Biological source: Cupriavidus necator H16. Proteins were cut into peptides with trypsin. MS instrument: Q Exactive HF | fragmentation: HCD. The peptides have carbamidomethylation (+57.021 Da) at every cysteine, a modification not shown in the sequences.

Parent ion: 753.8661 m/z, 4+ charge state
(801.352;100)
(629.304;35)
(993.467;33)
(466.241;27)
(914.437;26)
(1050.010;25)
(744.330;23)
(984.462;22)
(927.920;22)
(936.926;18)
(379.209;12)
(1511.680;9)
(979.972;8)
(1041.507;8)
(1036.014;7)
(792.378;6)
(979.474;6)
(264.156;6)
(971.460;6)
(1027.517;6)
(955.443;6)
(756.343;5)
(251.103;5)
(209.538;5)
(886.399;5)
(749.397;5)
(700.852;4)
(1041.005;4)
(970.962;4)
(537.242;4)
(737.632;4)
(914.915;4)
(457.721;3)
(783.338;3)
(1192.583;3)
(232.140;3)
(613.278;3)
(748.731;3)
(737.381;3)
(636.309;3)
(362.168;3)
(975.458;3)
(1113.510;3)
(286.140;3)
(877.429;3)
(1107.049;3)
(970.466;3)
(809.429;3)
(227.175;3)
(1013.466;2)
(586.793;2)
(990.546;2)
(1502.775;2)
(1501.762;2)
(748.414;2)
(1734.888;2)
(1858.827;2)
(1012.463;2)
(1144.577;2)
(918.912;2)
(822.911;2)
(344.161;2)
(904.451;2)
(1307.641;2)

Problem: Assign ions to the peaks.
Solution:
m/z 232.14: y2
m/z 379.21: y3
m/z 466.24: y4
m/z 629.30: y5
m/z 744.33: y6
m/z 801.35: y7
m/z 914.44: y8
m/z 457.72: y8++
m/z 1027.52: y9
m/z 1501.76: y13
m/z 792.38: b6
m/z 955.44: b7
m/z 1012.46: b8
m/z 1113.51: b9
m/z 1511.68: b13
m/z 756.34: b13++
m/z 886.40: b15++
m/z 936.93: b16++
m/z 993.47: b17++
m/z 1050.01: b18++
m/z 1192.58: b21++
m/z 783.34: y7-H2O
m/z 927.92: b16-H2O++
m/z 984.46: b17-H2O++
m/z 1041.01: b18-H2O++
m/z 227.18: int. LL
m/z 251.10: int. YS
m/z 286.14: int. IGD
m/z 344.16: int. PYT-H2O
m/z 362.17: int. PYT
m/z 1013.47: b8 M+1
m/z 1041.51: b18-H2O++ M+1
m/z 1502.78: y13 M+1

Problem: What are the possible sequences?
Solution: KIYEEEYGTFGGHPYTLLIGDYSFGR, 99%